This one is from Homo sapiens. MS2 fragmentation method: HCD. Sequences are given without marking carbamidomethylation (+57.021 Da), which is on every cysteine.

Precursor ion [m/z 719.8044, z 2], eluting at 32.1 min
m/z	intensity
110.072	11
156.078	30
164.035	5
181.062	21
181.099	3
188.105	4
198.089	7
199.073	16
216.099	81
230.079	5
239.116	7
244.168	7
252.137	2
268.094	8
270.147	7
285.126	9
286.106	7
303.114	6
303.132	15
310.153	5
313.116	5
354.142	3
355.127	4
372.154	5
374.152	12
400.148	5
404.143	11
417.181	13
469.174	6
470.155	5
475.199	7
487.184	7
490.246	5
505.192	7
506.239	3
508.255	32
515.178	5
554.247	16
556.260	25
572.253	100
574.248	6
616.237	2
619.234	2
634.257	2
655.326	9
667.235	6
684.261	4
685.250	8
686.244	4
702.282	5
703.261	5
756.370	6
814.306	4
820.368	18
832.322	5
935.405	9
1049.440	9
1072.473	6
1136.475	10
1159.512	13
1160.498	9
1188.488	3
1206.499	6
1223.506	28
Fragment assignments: H immonium at 110.07 | y1 at 156.08 | a2 at 188.11 | b2-18 at 198.09 | b2-17 at 199.07 | b2 at 216.10 | int ND at 230.08 | y2-64 at 239.12 | int PTA-18 at 252.14 | int PTA at 270.15 | b3-17 at 286.11 | y2 at 303.11 | b3 at 303.13 | y3-64 at 310.15 | b4-18 at 372.15 | y3 at 374.15 | int SSND at 404.14 | int PTAM(+15.99) at 417.18 | y4 at 475.20 | b5-17 at 487.18 | y5-64 at 508.26 | y5-18 at 554.25 | y5 at 572.25 | b6 at 619.23 | y6-64 at 655.33 | b7-17 at 703.26 | y7-64 at 756.37 | y7 at 820.37 | y8 at 935.41 | y9 at 1049.44 | y10-64 at 1072.47 | y11-64 at 1159.51 | y11 at 1223.51
Shortlist:
  SQSSNDTFPTAM(+15.99)H [almost certain, 99%]
Monoisotopic mass: 1437.5831 Da
Precursor mass error: +7.8 ppm
Protein: Fumarate hydratase, mitochondrial (FH, P07954)
Neutral mass: 1437.594 Da